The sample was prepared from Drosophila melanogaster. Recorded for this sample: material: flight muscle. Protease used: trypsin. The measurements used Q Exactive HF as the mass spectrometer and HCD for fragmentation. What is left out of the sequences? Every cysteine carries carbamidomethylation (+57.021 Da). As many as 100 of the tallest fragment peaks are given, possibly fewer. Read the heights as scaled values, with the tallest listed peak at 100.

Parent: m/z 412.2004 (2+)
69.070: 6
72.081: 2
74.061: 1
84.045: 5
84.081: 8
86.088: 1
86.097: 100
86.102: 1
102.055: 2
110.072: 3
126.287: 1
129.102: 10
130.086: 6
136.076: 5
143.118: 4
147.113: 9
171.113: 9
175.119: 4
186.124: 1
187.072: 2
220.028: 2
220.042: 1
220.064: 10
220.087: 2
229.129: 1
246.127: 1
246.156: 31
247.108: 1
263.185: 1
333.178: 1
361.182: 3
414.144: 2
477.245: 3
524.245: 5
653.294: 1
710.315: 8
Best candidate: IGEYDAR
ID confidence: near certain
Modifications: none
Intensity explained: 71%
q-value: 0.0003
Residues whose order the peaks leave open: none
Marked peaks:
- 84.045: Imm-E-H2O
- 86.097: Imm-L/I
- 102.055: Imm-E
- 136.076: Imm-Y
- 143.118: a2
- 171.113: b2
- 175.119: y1
- 187.072: int(GE)
- 229.129: y2-NH3
- 246.156: y2
- 361.182: y3
- 524.245: y4
- 653.294: y5
- 710.315: y6